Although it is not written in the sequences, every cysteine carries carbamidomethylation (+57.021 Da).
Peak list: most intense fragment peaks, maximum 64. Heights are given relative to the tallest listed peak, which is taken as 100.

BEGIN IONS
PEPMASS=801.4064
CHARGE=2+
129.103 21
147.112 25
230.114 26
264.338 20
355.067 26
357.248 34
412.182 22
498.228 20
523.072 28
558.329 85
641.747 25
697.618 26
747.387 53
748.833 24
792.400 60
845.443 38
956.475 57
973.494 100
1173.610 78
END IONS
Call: QTAQSIQTGENSPIK
Conf.: 0.99
PTMs: none
Elemental formula: C66H112N20O26
Calculated mass: 1600.8057 Da
Precursor error: -4.6 ppm
Source protein: TonB-dependent Receptor Plug Domain (SAMN05444388_11584, A0A1M5V145)
Protein's organism: Flavobacterium johnsoniae
Order not fixed by the main ion series: Q1-T2, A3-Q4, S5-I6, T8-E10, N11-S12, P13-I14
Explained peaks:
* 973.494 = y9
* 558.329 = y5
* 1173.610 = y11
* 792.400 = p-H2O++
* 956.475 = y9-NH3
* 845.443 = y8
* 357.248 = y3
* 230.114 = b2
* 147.112 = y1
* 412.182 = b4-NH3
* 129.103 = y1-H2O
* 498.228 = b5-H2O

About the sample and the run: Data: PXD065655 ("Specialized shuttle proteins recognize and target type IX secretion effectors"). The sample comes from Flavobacterium johnsoniae. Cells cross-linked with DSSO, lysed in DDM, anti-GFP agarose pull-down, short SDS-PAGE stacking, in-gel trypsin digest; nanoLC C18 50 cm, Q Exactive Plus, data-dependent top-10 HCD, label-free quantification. Sample conditions: strain: CJ1827 (streptomycin-resistant derivative of ATCC 17061); material: cell lysate; medium: Casitone Yeast Extract (CYE); extract: anti-GFP co-immunoprecipitation after DSSO cross-linking. For digestion, trypsin was used. Analysis was carried out on Q Exactive Plus. Multiply charged fragments may be listed at their singly charged m/z, since the data were charge-deconvoluted.